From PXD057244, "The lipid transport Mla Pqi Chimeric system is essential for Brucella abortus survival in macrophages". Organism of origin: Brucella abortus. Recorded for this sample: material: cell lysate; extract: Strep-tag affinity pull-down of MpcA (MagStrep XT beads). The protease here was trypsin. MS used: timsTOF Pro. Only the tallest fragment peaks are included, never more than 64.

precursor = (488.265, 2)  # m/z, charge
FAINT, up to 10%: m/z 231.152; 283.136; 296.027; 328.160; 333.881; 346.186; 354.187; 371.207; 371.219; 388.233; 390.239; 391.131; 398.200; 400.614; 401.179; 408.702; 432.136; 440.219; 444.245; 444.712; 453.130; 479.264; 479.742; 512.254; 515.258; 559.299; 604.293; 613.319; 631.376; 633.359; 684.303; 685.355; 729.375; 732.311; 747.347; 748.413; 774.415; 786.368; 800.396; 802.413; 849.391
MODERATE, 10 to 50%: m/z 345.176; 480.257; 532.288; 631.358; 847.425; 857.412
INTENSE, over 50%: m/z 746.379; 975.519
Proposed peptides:
#1 KTDVGSNVR | secure
Mods: none; Molecular formula: C39H70N14O15; Monoisotopic mass: 974.5145 Da; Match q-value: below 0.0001; Residues the ladder does not order: G5-S6, N7-R9
Marked peaks: 345.176 is b3; 371.207 is y3-NH3; 388.233 is y3; 444.245 is b4; 479.264 is parent-H2O++; 515.258 is y5-NH3; 532.288 is y5; 631.358 is y6; 746.379 is y7; 847.425 is y8; 975.519 is parent